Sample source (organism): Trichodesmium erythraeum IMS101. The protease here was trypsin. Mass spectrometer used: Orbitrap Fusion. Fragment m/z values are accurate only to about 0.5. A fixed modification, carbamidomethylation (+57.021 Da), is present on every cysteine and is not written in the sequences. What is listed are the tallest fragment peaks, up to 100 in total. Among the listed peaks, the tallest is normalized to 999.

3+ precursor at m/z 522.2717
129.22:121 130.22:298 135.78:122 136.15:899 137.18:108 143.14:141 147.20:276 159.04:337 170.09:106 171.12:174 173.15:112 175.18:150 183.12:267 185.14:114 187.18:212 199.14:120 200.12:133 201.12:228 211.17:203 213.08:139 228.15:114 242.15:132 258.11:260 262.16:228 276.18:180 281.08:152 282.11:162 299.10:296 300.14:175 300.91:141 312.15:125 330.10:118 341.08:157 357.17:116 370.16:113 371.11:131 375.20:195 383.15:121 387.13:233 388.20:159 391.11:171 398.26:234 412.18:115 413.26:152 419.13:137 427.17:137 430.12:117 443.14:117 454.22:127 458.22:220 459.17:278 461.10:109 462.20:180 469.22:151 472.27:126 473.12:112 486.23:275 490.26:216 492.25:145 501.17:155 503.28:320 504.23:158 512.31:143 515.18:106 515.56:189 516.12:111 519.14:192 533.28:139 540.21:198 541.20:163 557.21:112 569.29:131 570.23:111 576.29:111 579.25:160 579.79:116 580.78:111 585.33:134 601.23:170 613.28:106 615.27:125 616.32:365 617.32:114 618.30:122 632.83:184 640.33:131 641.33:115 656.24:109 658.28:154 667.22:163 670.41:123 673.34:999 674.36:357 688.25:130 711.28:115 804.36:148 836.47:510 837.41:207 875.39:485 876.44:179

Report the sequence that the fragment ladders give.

The precursor m/z of 522.2717 at charge 3+ translates to a neutral mass of 1563.793 Da.

y ions, from the C-terminus, starting at water plus a proton (19.018):
y1 147.20: +128.18 = K/Q
y2 276.18: +128.98 = E
y3 375.20: +99.02 = V
y4 503.28: +128.08 = K/Q
y5 616.32: +113.04 = L/I
y6 673.34: +57.02 = G
y7 836.47: +163.13 = Y
Interval from the last y ion to the full peptide (MH+): 728.33 = an unread stretch

We read the b series from the N-terminus, starting from a proton (1.007):
b2 258.11: +257.10 = possibly A + W, or C(+57.02) + P, or E + K/Q, or R + T
b3 387.13: +129.02 = E
b4 486.23: +99.10 = V
b5 557.21: +70.98 = A
b6 658.28: +101.07 = T

Between the cleavages of b 658.28 and y 836.47, by the precursor mass: 71.06 = A

These steps get as far as {257.10}EVATAYGL(K/Q)VE(K/Q), leaving the gaps open. L is written for L/I.

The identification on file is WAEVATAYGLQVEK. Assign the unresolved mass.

WA accounts for the 257.10 gap (calc. 257.116).
Peptide mass: 1563.793 Da (calculated).

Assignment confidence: very high
Peaks accounted for: 147.20 y1, 276.18 y2, 375.20 y3, 503.28 y4, 616.32 y5, 673.34 y6, 836.47 y7, 454.22 y8(2+), 258.11 b2, 387.13 b3, 486.23 b4, 557.21 b5, 658.28 b6, 640.33 b6-H2O, 136.15 Imm-Y, 159.04 Imm-W, 617.32 y5 13C, 674.36 y6 13C, 837.41 y7 13C